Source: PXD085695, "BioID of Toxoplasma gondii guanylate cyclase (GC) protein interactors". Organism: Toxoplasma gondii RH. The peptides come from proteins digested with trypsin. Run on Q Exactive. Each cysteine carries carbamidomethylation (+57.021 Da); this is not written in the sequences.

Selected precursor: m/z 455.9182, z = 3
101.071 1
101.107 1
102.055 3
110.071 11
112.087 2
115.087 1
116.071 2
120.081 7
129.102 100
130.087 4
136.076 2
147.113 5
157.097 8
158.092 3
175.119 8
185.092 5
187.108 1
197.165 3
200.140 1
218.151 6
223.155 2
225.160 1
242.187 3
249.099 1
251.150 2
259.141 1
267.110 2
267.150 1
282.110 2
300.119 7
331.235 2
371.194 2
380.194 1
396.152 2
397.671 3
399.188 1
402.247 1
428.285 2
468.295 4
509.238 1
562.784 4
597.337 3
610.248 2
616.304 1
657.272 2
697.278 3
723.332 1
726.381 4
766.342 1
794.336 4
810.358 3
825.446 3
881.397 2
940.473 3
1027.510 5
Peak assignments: 147.11 [y1 +K], 218.15 [y2 +A], 331.24 [y3 +I], 468.30 [y4 +H], 597.34 [y5 +E], 726.38 [y6 +E], 825.45 [y7 +V], 940.47 [y8 +D], 1027.51 [y9 +S], 562.78 [y10(2+) +P], 242.19 [b2 +IK], 129.10 [y1-H2O], 130.09 [y1-NH3], 200.14 [y2-H2O], 225.16 [b2-NH3], 282.11 [internal PSD-H2O], 300.12 [internal PSD], 380.19 [internal EHI], 396.15 [internal EEH], 399.19 [internal PSDV], 509.24 [internal EEHI], 657.27 [internal PSDVEE], 101.11 [Imm-K], 102.06 [Imm-E], 110.07 [Imm-H]
Candidate: IKPSDVEEHIAK
Chance of being right: 99%
Mods: none
Share of listed intensity explained: 70%
Bonds covered: 10 of 11
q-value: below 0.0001
Source protein: 40S ribosomal protein S13, putative (BN1205_017665, A0A125YSG6)
Residues: 28-39
Species: Toxoplasma gondii
Precursor neutral mass: 1364.733 Da
Residues the ladder does not order: I1-K2